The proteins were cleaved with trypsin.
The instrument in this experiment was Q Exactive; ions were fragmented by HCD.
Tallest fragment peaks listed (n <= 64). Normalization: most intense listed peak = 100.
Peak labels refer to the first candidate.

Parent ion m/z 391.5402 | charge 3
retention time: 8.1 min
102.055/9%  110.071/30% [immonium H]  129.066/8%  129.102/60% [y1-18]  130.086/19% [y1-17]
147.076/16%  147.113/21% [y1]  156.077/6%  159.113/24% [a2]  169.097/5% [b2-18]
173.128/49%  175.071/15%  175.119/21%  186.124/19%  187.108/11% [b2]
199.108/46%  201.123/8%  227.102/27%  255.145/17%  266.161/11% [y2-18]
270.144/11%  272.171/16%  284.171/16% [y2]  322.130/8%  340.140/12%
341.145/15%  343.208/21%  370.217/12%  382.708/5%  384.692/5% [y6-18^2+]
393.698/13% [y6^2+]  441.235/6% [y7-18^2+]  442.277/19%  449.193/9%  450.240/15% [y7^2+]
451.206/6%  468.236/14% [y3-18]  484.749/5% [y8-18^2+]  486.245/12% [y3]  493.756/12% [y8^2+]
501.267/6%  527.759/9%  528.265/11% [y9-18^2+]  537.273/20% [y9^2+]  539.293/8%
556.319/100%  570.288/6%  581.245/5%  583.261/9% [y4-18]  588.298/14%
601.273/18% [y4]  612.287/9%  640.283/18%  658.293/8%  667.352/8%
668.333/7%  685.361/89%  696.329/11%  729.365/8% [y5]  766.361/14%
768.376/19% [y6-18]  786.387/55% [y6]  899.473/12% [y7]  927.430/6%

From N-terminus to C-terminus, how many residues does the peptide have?
10 residues long.

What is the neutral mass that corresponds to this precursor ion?
The value is 1171.599 Da, the product of (m/z − 1.00728) and 3.

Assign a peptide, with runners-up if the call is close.
VSSLGKDW(ox)HK (confidence 0.90)